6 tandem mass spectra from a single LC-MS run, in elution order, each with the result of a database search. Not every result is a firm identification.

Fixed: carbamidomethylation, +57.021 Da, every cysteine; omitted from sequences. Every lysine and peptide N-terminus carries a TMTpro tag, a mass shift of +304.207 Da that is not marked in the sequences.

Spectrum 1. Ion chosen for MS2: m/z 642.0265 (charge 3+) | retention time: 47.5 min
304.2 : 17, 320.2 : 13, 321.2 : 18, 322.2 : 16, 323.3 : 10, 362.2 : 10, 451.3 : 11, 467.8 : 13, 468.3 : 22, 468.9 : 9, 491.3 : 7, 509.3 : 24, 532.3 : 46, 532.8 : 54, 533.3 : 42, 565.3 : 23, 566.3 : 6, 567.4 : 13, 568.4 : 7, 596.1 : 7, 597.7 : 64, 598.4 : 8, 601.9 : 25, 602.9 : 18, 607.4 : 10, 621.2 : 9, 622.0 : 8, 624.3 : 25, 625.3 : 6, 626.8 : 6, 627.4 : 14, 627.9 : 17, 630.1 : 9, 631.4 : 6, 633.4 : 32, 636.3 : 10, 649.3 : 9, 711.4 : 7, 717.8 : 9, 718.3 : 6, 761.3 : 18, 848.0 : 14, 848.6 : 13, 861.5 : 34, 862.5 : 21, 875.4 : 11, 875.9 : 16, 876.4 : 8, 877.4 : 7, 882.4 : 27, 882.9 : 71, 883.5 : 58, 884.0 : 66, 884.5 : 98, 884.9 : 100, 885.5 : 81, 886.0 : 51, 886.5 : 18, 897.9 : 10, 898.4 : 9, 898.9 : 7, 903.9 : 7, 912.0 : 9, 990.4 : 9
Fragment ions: 607.4 y2 +KR; 304.2 y2++; 467.8 y5++ +VVE; 532.8 y6++ +E; 717.8 y10++; 362.2 b1 +G; 491.3 b2 +E; 649.3 b4 +GT; 861.5 b6 +PD; 990.4 b7 +E; 875.9 b11++; 631.4 b4-H2O; 636.3 p-H2O+++; 862.5 b6 iso1
Proposed peptide: GEGTPDEVVEKR (confidence 50%) / another sequence or form (confidence 50%)

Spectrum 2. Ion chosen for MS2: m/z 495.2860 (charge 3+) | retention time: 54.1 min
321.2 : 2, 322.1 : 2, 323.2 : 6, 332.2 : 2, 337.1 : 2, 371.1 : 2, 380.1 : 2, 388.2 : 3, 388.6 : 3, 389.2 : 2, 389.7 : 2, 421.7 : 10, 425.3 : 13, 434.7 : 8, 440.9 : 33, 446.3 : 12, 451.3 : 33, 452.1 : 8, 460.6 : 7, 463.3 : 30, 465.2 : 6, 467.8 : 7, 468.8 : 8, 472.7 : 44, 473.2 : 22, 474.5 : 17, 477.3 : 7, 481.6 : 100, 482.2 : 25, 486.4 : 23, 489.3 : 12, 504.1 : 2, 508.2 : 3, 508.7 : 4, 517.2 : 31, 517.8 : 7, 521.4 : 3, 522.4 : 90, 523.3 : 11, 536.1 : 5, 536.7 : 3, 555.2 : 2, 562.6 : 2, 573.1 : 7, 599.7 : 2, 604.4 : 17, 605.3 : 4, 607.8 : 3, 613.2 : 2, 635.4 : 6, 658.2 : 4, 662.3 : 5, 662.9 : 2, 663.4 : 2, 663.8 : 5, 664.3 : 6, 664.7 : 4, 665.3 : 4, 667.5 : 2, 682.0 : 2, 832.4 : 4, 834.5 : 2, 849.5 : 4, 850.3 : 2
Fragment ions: -
Proposed peptide: none found

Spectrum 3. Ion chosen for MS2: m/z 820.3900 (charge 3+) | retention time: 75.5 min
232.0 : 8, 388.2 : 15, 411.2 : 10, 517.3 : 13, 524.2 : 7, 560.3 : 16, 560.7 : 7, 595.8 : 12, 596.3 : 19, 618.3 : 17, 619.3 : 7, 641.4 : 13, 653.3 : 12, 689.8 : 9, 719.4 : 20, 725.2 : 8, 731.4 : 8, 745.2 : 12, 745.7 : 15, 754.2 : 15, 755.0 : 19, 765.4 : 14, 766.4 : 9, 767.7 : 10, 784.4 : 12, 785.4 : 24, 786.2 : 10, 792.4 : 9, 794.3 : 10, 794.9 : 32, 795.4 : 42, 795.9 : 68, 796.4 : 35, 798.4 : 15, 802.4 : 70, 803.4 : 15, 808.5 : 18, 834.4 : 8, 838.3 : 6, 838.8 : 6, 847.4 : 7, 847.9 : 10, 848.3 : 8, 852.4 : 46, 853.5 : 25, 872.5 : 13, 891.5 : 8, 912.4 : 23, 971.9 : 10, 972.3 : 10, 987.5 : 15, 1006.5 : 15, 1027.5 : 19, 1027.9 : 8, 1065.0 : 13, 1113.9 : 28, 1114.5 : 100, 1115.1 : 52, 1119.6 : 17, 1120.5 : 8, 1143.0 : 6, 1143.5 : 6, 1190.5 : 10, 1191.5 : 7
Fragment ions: -
Proposed peptide: unassigned

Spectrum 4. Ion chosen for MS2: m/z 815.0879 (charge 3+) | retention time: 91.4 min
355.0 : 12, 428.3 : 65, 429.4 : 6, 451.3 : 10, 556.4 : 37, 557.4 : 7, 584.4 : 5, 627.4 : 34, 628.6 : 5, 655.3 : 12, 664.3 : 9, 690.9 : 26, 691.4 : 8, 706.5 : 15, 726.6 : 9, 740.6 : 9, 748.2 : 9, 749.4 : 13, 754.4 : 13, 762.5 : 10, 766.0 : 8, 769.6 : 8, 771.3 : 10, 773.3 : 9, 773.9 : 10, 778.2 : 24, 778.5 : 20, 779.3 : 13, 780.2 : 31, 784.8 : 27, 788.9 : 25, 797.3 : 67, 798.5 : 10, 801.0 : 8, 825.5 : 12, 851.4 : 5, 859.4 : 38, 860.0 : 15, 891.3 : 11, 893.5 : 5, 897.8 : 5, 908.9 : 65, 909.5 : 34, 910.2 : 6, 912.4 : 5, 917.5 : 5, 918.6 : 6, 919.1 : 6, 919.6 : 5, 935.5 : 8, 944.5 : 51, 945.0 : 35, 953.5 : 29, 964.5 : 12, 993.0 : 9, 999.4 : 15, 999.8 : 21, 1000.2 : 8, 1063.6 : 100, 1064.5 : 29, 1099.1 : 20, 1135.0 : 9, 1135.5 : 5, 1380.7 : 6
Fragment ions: 428.3 y4; 556.4 y5 +Q; 627.4 y6 +A; 726.6 y7 +V; 797.3 y8 +A; 1380.7 y13; 690.9 y13++; 740.6 y14++ +V; 893.5 b4; 964.5 b5 +A; 1063.6 b6 +V; 859.4 b12++; 908.9 b13++ +V; 944.5 b14++ +A; 1135.0 b18++; 935.5 b14-H2O++; 999.8 b15-H2O++; 429.4 y4 iso1; 557.4 y5 iso1; 798.5 y8 iso1; 1064.5 b6 iso1
Proposed peptide: YFDYAVPEELDAVAQPGVR (confidence 99%)

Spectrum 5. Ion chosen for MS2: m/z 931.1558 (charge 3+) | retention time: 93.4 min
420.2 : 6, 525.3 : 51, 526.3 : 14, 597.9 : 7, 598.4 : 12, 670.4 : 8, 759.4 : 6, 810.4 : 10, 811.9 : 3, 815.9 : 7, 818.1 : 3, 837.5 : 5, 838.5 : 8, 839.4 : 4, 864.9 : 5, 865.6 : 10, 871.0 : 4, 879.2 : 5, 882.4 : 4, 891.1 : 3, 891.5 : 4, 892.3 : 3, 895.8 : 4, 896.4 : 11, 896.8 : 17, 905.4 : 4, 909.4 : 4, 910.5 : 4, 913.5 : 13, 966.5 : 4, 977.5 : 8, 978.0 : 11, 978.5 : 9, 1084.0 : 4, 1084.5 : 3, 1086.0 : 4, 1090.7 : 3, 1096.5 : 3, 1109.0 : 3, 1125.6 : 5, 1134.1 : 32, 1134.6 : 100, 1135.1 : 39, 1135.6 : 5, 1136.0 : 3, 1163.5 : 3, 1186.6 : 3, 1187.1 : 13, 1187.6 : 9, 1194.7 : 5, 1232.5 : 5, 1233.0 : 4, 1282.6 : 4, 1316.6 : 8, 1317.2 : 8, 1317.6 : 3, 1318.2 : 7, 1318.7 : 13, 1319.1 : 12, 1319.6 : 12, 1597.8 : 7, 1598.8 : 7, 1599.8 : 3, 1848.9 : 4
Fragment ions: 525.3 y5; 1194.7 y10; 597.9 y10++; 864.9 y16++; 913.5 y17++ +P; 1187.1 y23++; 420.2 b1 +D; 909.4 b6; 966.5 b7 +G; 1597.8 b14; 1134.6 b19++; 891.5 b6-H2O; 526.3 y5 iso1; 1598.8 b14 iso1
Proposed peptide: DGVGLYGPGGASFDWLVRDPVPGR (confidence 90%)

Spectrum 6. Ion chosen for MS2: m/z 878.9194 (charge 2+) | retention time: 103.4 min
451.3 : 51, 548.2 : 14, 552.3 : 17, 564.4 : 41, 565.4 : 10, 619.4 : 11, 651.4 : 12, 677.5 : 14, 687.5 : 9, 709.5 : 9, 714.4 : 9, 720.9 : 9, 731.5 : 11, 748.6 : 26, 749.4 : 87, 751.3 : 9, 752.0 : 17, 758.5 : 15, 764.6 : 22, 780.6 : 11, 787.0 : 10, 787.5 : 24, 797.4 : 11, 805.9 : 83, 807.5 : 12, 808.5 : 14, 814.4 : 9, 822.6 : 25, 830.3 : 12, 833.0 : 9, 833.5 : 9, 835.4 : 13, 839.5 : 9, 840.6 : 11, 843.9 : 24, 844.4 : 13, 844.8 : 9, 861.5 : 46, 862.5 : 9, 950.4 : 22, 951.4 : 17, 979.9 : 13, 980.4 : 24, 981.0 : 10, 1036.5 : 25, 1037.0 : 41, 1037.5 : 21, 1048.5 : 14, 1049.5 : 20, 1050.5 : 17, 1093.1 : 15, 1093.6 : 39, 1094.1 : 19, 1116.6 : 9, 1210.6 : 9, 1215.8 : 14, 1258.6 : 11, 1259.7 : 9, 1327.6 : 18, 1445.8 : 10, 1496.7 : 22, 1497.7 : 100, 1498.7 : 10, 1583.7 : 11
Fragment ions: -
Proposed peptide: no confident match

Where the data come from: The biological material was derived from Streptomyces formicae. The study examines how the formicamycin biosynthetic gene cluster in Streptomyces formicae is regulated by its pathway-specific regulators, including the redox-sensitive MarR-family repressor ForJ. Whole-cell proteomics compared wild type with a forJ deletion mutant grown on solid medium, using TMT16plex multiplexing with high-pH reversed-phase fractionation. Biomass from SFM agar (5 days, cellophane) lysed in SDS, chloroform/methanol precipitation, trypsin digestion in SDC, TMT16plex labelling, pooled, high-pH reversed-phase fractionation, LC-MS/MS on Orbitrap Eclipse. Conditions of this sample: material: whole-cell biomass; medium: SFM agar; time: 5 days growth. Proteins were subjected to digestion with trypsin. Acquired on Orbitrap Eclipse with CID. Fragments were measured at unit resolution, so match them within 0.5 m/z.